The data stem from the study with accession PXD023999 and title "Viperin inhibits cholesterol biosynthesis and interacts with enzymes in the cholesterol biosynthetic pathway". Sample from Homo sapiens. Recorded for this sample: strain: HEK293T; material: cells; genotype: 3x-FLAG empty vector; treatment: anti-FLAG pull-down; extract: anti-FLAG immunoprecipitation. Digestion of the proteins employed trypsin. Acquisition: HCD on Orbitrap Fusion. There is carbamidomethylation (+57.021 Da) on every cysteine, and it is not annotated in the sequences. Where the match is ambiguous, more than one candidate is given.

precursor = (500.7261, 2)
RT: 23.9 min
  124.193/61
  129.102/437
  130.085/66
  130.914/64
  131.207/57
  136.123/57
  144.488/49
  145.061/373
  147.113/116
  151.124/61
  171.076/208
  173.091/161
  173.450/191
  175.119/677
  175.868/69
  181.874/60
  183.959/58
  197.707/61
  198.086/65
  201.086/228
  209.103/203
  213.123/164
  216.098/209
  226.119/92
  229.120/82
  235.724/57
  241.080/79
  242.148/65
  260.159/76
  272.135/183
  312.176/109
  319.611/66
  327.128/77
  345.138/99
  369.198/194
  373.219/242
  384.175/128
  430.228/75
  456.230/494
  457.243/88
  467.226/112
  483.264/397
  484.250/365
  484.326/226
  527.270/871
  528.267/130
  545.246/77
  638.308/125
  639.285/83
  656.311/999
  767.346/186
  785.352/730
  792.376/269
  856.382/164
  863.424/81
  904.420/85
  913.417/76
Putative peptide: SGAEEASGHR (prob. 99%)
Modifications: none | Theoretical neutral mass: 999.4370 Da | Cleavages seen: 9 of 9 | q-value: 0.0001 | Source protein: Nucleolar MIF4G domain-containing protein 1 (NOM1, Q5C9Z4) | Location: 114-123 | Measured neutral mass: 999.438 Da
Fragment ions:
656.311 y6
527.270 y5
785.352 y7
175.119 y1
456.230 y4
145.061 b2
201.086 internal AE
216.098 b3
369.198 y3
767.346 y7-H2O
856.382 y8
173.091 internal AE-CO
384.175 y7-H2O^2
638.308 y6-H2O
312.176 y2
345.138 b4
639.285 y6-NH3
327.128 b4-H2O
913.417 y9
198.086 b3-H2O